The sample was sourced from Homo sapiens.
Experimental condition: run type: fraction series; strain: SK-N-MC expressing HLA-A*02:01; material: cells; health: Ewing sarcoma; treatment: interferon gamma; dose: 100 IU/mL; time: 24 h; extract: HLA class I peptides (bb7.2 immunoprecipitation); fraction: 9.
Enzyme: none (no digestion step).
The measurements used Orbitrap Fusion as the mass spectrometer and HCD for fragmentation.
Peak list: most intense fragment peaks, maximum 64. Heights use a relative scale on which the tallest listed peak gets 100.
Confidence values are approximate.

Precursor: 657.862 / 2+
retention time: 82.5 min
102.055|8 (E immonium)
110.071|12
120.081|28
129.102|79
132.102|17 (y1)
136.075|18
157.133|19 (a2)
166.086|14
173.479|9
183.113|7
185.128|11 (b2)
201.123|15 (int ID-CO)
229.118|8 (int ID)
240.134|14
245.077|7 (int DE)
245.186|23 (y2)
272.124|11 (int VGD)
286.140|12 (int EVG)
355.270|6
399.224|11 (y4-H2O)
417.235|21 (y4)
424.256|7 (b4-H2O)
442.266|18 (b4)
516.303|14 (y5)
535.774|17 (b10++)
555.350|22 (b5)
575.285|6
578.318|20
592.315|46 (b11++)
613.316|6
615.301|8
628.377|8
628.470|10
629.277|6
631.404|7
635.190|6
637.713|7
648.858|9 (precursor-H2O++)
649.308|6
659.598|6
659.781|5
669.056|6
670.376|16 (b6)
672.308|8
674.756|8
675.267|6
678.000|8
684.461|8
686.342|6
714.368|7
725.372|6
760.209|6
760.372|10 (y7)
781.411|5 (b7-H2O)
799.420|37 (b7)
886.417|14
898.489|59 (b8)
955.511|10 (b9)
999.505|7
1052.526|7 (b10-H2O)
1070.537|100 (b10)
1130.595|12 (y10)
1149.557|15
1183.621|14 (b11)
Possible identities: {"ALKEIDEVGDLL": "99%"}
Mods: none
Chemical formula: C58H99N13O21
Calculated mass: 1313.7078 Da
Cleavages seen: 9 of 11
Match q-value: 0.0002
Protein: Serine palmitoyltransferase 2 (SPTLC2, O15270)
Location: 524-535
Protein's organism: Homo sapiens
Observed mass: 1313.709 Da
Order taken from the database: A1-L2, K3-E4